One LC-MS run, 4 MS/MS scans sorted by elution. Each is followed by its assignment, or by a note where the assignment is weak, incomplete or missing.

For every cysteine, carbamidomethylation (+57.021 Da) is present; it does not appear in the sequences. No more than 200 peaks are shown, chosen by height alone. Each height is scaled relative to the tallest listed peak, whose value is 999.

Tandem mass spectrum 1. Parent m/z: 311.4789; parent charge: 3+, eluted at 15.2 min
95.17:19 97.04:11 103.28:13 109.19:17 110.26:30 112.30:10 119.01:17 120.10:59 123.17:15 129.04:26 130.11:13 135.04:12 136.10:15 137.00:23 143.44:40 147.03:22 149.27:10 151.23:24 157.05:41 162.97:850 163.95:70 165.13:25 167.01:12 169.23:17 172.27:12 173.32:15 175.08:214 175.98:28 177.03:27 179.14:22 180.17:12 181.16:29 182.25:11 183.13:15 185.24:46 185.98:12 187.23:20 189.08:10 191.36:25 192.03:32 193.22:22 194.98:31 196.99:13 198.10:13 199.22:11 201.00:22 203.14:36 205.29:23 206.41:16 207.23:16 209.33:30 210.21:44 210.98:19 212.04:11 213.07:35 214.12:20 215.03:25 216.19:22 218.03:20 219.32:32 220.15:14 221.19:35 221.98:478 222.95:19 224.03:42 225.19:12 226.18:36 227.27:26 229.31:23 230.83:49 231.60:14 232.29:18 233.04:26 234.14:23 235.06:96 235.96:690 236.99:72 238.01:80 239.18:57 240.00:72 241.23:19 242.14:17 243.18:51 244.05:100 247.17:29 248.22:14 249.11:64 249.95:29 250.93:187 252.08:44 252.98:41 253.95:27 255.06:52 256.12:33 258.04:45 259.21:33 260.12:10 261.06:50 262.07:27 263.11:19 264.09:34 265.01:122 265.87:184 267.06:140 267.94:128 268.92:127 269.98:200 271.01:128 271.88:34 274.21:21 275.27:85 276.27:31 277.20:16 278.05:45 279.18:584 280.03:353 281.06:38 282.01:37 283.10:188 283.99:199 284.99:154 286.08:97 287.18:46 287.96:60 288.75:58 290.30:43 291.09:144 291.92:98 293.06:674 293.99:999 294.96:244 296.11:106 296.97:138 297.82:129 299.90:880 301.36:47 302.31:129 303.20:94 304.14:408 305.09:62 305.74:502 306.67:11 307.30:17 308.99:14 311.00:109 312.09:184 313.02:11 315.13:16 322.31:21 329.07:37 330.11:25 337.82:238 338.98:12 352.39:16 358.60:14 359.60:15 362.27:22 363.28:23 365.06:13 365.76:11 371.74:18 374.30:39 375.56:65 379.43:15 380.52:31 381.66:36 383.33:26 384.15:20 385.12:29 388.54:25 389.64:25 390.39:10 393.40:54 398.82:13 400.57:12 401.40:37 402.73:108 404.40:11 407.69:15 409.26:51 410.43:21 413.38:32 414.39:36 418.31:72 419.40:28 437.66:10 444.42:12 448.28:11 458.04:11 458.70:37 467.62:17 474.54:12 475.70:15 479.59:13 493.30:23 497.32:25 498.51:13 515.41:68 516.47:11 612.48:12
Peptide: FHETNER (0.55)
Peak assignments:
y1	175.08
y2	304.14
p-H2O+++	305.74

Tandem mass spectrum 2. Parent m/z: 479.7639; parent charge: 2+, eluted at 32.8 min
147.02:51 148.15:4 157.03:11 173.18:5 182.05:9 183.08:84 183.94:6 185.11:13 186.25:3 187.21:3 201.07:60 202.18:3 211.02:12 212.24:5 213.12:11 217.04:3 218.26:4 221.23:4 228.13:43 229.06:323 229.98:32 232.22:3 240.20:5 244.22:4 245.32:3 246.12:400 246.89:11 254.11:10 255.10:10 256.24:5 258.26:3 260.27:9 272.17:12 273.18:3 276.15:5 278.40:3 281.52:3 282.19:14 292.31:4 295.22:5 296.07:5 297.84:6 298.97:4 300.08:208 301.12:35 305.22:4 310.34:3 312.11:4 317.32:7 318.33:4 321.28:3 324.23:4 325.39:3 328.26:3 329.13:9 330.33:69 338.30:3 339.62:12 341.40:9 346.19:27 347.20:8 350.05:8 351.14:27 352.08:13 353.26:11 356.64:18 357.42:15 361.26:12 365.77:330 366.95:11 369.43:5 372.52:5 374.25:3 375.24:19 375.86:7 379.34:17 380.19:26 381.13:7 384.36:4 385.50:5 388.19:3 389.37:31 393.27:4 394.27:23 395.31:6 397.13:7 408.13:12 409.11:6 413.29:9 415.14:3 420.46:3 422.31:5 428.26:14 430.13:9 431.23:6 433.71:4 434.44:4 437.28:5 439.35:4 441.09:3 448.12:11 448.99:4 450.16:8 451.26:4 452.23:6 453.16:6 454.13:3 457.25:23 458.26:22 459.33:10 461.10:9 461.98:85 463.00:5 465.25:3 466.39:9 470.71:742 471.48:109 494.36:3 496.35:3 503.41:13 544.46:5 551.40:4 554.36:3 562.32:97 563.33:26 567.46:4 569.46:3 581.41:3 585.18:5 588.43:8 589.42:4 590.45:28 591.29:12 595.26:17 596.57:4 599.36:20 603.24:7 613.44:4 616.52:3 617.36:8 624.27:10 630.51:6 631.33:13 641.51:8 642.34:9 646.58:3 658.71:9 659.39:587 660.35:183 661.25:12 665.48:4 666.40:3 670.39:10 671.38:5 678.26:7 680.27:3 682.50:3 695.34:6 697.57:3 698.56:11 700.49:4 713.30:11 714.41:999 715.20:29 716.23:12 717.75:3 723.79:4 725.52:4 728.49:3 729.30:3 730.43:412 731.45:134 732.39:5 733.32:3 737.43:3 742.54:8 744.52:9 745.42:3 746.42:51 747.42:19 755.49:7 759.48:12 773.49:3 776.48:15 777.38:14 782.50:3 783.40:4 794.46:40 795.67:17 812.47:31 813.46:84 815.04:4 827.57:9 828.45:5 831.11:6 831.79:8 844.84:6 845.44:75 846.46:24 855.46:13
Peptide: LDAPSGTAVK (0.85)
Peak assignments:
y1	147.02
a2	201.07
y2-H2O	228.13
b2	229.06
y2	246.12
b3	300.08
y7++	330.33
y8++	365.77
y5-H2O	457.25
p-H2O++	470.71
y6	562.32
y6 isotope	563.33
y7	659.39
y7 isotope	660.35
y8	730.43
y8 isotope	731.45
b9-H2O	794.46
b9	812.47
y9	845.44
y9 isotope	846.46

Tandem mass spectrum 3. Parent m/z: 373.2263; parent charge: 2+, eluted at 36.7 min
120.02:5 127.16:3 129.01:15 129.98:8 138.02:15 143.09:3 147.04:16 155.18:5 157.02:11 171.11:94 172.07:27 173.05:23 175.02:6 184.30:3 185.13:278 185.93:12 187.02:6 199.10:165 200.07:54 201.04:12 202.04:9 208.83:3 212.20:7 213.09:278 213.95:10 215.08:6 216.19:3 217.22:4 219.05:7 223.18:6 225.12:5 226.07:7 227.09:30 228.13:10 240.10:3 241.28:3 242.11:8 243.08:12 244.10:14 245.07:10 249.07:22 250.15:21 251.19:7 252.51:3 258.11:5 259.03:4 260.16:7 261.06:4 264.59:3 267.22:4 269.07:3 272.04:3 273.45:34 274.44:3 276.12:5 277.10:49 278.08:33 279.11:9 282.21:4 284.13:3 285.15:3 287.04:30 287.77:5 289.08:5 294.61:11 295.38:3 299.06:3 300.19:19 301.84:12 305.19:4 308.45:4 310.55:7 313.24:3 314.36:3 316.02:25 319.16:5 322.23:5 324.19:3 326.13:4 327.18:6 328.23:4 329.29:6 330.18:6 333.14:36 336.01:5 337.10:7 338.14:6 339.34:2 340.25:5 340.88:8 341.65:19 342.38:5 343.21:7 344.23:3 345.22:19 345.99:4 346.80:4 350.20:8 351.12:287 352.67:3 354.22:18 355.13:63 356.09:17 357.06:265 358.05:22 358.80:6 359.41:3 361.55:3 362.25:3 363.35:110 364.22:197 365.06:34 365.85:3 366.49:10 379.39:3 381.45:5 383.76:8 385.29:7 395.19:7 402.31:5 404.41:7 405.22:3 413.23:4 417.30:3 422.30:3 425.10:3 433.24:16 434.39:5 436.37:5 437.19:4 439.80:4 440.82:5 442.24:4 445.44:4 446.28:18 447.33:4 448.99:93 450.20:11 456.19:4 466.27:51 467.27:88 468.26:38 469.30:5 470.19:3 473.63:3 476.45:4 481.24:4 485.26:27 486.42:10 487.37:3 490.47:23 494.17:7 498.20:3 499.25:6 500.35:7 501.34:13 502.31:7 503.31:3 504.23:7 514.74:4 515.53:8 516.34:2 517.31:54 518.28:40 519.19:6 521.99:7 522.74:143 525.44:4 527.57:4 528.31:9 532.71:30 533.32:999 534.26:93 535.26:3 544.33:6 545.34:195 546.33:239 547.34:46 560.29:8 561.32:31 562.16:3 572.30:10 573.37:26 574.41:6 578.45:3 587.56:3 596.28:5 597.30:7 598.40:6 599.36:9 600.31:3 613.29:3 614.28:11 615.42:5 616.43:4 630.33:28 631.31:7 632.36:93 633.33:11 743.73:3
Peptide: IVSLGEK (0.70)
Peak assignments:
a2	185.13
b2	213.09
y3	333.14
p-H2O++	364.22
y5	533.32
y5 isotope	534.26
y6	632.36
y6 isotope	633.33

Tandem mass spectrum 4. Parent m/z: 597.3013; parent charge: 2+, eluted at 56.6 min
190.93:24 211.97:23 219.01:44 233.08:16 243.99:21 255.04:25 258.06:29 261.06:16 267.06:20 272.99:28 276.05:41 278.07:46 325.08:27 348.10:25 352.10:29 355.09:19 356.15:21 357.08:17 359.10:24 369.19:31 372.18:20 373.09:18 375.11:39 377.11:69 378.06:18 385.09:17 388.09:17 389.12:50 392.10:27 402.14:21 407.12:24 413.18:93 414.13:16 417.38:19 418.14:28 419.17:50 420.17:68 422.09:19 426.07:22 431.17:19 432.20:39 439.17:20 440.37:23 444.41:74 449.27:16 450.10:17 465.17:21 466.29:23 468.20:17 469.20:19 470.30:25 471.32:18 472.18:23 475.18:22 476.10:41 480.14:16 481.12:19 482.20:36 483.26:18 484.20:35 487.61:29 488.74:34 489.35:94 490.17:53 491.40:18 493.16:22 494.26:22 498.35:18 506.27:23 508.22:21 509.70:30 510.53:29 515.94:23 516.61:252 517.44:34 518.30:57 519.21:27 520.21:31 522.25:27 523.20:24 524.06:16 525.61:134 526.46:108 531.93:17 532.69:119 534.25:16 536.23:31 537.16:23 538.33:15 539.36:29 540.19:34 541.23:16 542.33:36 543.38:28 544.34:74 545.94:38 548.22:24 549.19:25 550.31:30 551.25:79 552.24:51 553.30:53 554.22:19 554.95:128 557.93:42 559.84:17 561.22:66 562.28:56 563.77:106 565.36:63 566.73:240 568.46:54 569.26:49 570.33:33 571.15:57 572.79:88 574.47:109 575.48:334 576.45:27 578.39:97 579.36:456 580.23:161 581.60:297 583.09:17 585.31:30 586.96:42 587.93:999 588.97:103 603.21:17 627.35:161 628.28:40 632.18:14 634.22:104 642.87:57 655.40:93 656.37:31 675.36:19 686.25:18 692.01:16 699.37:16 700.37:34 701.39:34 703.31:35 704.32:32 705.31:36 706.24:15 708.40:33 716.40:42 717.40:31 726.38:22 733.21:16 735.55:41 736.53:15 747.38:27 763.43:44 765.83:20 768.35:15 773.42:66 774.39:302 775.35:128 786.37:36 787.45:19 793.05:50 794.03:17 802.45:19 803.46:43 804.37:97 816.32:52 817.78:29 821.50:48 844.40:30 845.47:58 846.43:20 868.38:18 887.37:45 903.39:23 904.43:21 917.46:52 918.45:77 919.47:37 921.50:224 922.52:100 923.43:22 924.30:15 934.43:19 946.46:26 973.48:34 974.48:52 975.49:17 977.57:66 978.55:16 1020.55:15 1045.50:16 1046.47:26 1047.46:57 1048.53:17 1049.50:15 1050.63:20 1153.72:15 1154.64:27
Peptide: GSQFFTLHEK (0.99)
Peak assignments:
b4-H2O	402.14
y3	413.18
y3 isotope	414.13
b4	420.17
y8++	525.61
p-H2O++	587.93
y5	627.35
y5 isotope	628.28
b7-H2O	763.43
y6	774.39
y6 isotope	775.35
b8	918.45
b8 isotope	919.47
y7	921.50
y7 isotope	922.52
b9	1047.46
b9 isotope	1048.53

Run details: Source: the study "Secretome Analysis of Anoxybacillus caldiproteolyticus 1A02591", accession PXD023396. Organism(s): Thermaerobacillus caldiproteolyticus. Secreted proteases of a thermophilic deep-sea hydrothermal vent bacterium were surveyed to understand its role in organic nitrogen degradation. The strain was grown in casein medium and the culture supernatant proteome was analysed in a single run. Experimental condition: strain: 1A02591; material: culture supernatant (secretome); medium: casein medium (0.3% casein, 0.2% yeast extract, artificial seawater, pH 7.5); time: 12 h growth at 55°C; extract: TCA/acetone precipitated proteins, trypsin digest; genome: JAEILW000000000. Proteolysis: trypsin. Fragmentation: CID; instrument: LTQ Orbitrap Elite. Fragment m/z values are accurate only to about 0.5.